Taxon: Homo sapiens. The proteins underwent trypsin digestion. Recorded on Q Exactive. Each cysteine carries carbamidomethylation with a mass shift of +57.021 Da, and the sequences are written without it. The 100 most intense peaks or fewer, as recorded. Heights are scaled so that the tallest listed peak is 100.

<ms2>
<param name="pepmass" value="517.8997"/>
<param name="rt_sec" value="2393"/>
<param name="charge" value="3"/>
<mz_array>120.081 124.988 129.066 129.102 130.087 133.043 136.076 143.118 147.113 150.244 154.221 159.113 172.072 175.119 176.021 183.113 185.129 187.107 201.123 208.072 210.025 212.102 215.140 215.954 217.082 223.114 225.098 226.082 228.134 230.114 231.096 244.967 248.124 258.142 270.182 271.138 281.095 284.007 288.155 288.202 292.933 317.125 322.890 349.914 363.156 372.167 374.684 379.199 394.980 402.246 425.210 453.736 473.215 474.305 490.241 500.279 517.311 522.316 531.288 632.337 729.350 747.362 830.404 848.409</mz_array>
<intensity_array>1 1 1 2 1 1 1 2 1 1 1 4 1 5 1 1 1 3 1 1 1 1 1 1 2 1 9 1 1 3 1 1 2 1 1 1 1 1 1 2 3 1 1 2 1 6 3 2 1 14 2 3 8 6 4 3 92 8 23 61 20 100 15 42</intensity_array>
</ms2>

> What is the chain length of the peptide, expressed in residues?
The peptide is 13 residues long.

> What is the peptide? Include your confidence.
SHFTCATDTENIR (confidence 0.99)

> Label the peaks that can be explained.
y6 = 747.362 | y5 = 632.337 | y7 = 848.409 | y4 = 531.288 | y6-H2O = 729.350 | y7-H2O = 830.404 | y3 = 402.246 | b2 = 225.098 | b4 = 473.215 | b3 = 372.167 | y1 = 175.119 | internal TD = 217.082 | y2 = 288.202 | Imm-C(cam) = 133.043 | internal TE = 231.096 | b5 2+ = 317.125 | internal NI = 228.134 | Imm-F = 120.081

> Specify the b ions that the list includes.
b2, b3, b4 and b5.

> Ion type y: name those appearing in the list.
y1, y2, y3, y4, y5, y6 and y7.

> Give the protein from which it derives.
Guanine nucleotide-binding protein subunit alpha-11 (GNA11, P29992), residues 326 to 338; the same sequence is also encoded elsewhere (other genes: 1).